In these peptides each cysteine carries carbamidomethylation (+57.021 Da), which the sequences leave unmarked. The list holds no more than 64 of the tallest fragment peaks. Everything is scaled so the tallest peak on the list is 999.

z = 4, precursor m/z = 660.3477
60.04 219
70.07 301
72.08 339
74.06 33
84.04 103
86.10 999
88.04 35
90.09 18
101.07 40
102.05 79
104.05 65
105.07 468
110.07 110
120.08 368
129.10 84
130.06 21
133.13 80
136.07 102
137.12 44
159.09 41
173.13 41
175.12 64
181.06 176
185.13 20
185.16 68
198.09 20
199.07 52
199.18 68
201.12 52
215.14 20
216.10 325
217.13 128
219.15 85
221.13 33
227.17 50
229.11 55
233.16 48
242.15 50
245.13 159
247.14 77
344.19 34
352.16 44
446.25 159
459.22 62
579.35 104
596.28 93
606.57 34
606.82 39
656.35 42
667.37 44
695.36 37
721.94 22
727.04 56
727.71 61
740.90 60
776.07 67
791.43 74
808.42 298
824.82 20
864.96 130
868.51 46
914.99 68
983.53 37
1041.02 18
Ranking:
- SQPFVDHVFTFTILDNRIWFR (prob. 90%)
Modifications: none
Formula: C126H180N32O31
Monoisotopic mass: 2637.3492 Da
Mass error: +4.7 ppm
Measured neutral mass: 2637.362 Da
Explained peaks:
60.04 219 a_1
70.07 301 imm(P)
72.08 339 imm(V)
74.06 33 imm(T)
84.04 103 imm(Q-NH3)
86.10 999 imm(L/I)
88.04 35 imm(D)
90.09 18 none
101.07 40 imm(Q)
102.05 79 none
104.05 65 none
105.07 468 none
110.07 110 imm(H)
120.08 368 imm(F)
129.10 84 none
130.06 21 none
133.13 80 none
136.07 102 none
137.12 44 none
159.09 41 imm(W)
173.13 41 none
175.12 64 y_1
181.06 176 none
185.13 20 none
185.16 68 none
198.09 20 b_2-H2O
199.07 52 b_2-NH3
199.18 68 IL-CO internal
201.12 52 LD-CO internal
215.14 20 TI internal
216.10 325 b_2
217.13 128 PF-CO internal
219.15 85 FV-CO internal
221.13 33 none
227.17 50 IL internal
229.11 55 LD internal
233.16 48 none
242.15 50 none
245.13 159 PF internal
247.14 77 FV internal
344.19 34 PFV internal
352.16 44 VDH internal
446.25 159 y_6 2+
459.22 62 PFVD internal
579.35 104 none
596.28 93 PFVDH internal
606.57 34 y_19 4+
606.82 39 y_19 4+ 13C
656.35 42 none
667.37 44 y_10 2+
695.36 37 none
721.94 22 none
727.04 56 y_17 3+
727.71 61 none
740.90 60 y_11 2+
776.07 67 y_18 3+
791.43 74 y_12 2+
808.42 298 y_19 3+
824.82 20 none
864.96 130 y_13 2+
868.51 46 none
914.99 68 none
983.53 37 none
1041.02 18 none

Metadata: Organism(s): Homo sapiens. The sample: strain: U2OS; material: cells; method: SILAC labelling, Q Exactive. For digestion, trypsin was used. How were the ions fragmented? By HCD.